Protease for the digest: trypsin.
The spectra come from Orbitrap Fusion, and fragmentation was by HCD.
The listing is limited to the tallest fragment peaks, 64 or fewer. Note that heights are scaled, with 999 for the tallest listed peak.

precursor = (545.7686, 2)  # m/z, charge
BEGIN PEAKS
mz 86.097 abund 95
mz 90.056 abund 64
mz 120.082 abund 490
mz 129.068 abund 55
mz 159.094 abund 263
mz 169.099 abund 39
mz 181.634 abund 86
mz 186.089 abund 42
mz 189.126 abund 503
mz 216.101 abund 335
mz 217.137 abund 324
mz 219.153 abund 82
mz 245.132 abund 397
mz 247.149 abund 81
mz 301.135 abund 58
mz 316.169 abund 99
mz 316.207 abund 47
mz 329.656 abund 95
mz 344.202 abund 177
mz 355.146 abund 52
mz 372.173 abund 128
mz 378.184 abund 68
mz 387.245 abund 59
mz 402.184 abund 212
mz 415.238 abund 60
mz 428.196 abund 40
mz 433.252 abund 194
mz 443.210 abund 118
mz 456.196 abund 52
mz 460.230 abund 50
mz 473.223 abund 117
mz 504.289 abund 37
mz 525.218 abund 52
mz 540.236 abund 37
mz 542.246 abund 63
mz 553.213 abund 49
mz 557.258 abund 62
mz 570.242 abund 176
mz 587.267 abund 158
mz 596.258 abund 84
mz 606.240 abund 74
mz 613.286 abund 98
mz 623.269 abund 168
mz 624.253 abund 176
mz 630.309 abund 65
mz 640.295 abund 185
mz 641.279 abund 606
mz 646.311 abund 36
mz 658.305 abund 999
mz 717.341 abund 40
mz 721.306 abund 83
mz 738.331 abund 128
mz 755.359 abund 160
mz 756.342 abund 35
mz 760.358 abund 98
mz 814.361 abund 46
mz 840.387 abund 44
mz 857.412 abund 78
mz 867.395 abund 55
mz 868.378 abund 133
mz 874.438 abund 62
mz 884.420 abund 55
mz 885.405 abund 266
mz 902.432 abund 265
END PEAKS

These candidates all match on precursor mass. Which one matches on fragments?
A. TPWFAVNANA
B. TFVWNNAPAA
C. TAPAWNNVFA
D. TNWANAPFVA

Candidate D. Matched b and y fragment ions: 1 for A, 2 for B, 2 for C and 11 for D.

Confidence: 0.99
Annotated peaks: y1 90.056, y2 189.126, y4 433.252, y5 504.289, b2 216.101, b3 402.184, b4 473.223, b5 587.267, b6 658.305, b7 755.359, b8 902.432, y4-H2O 415.238, b4-NH3 456.196, b5-NH3 570.242, b6-H2O 640.295, b6-NH3 641.279, b7-NH3 738.331, b8-H2O 884.420, b8-NH3 885.405, a6 630.309, a8 874.438, int. AP 169.099, int. AN 186.089, int. PF-CO 217.137, int. FV-CO 219.153, int. PF 245.132, int. FV 247.149, int. NW 301.135, int. APF 316.169, int. PFV 344.202, int. NWA 372.173, int. WANA 443.210, imm. F 120.082, imm. W 159.094